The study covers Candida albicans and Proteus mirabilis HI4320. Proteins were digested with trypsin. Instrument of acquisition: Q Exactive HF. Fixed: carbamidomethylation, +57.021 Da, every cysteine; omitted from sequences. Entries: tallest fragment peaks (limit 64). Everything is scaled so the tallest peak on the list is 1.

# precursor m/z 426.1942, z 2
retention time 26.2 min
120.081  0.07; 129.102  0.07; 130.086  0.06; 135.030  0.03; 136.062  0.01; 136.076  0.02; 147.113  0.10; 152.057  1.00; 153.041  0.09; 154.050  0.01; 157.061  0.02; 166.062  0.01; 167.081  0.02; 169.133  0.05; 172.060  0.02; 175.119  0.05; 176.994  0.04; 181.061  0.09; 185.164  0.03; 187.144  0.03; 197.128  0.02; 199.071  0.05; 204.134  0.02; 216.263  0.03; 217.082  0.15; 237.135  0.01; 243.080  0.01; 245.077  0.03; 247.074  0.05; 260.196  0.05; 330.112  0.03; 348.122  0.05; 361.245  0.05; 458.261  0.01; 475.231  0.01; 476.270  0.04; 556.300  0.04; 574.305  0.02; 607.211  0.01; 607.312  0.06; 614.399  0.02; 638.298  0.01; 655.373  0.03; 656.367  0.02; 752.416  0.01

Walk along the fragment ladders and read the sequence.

For precursor m/z 426.1942 and charge 2+: neutral mass 850.374 Da.

y ions in order from the C-terminus, measured from water plus a proton (19.018):
y1 147.113: +128.095 = K
y2 260.196: +113.083 = L/I
y3 361.245: +101.049 = T
y4 476.270: +115.025 = D
y5 607.312: +131.042 = M
MH+ - last y ion: 244.07 = a gap, perhaps D + E, or M(+15.99) + P

Reading, N- to C-terminus: {244.07}MDTLK (unresolved stretches are given as masses). Mass does not tell L from I, so L stands for either.

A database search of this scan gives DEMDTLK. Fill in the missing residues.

The gap of 244.07 is DE, calculated 244.070.
Peptide mass: 850.374 Da (calculated).

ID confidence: almost certain, 99%
Fragment assignments: 129.10 y1-H2O, 130.09 y1-NH3, 147.11 y1, 217.08 a2, 245.08 b2, 260.20 y2, 348.12 a3, 361.25 y3, 458.26 y4-H2O, 476.27 y4, 607.31 y5